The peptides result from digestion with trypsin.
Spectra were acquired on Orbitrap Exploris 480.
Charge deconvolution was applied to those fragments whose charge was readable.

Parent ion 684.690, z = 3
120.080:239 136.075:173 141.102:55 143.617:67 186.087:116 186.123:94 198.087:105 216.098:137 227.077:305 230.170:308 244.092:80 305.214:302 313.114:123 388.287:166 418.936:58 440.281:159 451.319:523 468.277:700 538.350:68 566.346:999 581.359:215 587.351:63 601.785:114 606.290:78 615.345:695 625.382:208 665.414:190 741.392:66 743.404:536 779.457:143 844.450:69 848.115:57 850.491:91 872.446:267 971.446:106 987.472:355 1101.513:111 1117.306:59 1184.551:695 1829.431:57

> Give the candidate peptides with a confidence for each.
1. (tmtpro)-YFQEDNTANVDK(tmtpro) (0.99)

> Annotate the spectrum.
566.346 y(2); 468.277 b(1); 1184.551 b(7)-18; 615.345 b(2); 743.404 b(3); 451.319 y(1); 987.472 b(5); 305.214 intact tag; 872.446 b(4); 120.080 Imm-F; 665.414 y(3); 136.075 Imm-Y; 440.281 a(1); 779.457 y(4); 216.098 internal NT; 186.087 internal AN; 1101.513 b(6); 198.087 internal NT-18; 850.491 y(5); 844.450 a(4); 587.351 a(2)

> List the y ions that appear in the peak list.
y1, y2, y3, y4 and y5.